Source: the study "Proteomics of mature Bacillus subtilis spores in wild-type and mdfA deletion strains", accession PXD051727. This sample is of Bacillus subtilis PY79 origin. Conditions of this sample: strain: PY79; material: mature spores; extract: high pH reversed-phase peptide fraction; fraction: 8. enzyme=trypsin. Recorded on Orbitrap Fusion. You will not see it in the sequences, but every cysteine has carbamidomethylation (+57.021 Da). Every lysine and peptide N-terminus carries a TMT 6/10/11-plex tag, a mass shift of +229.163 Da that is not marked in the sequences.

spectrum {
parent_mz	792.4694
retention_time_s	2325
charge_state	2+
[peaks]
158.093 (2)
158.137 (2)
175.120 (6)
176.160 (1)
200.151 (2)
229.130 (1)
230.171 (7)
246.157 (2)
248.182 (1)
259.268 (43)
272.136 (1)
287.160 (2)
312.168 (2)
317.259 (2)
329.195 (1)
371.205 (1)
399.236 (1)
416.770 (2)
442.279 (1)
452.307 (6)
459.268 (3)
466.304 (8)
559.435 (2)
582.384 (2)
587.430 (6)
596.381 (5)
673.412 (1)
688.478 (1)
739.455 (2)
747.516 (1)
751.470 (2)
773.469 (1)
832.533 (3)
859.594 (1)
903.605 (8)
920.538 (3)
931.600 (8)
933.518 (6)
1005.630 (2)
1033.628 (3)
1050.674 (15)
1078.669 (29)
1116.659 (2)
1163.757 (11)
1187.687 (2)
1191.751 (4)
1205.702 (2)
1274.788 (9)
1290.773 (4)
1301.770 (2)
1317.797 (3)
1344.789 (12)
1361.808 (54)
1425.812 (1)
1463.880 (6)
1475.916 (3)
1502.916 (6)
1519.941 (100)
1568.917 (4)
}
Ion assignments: 175.120 = y1 | 246.157 = y2 | 587.430 = b1 | 688.478 = b2 | 832.533 = b4 | 931.600 = b5 | 466.304 = b5 2+ | 1078.669 = b6 | 1191.751 = b7 | 596.381 = b7 2+ | 158.093 = y1-NH3 | 229.130 = y2-NH3 | 329.195 = y3-CH4SO | 442.279 = y4-CH4SO | 933.518 = y9-CH4SO | 1274.788 = b8-CH4SO | 559.435 = a1 | 747.516 = a3 | 903.605 = a5 | 1050.674 = a6 | 1163.757 = a7 | 230.171 = cleaved tag
Sequence: KTSGVFIM(+15.99)AR (0.99)
PTMs: oxidation on M8
Formula: C65[13C]8H124N16[15N]2O18S
Calculated monoisotopic mass: 1582.9271 Da
Precursor error: -1.8 ppm
Intensity explained: 33%
Protein: Phosphate acetyltransferase (pta, P39646)
Position in protein: 148-157
Observed mass: 1582.924 Da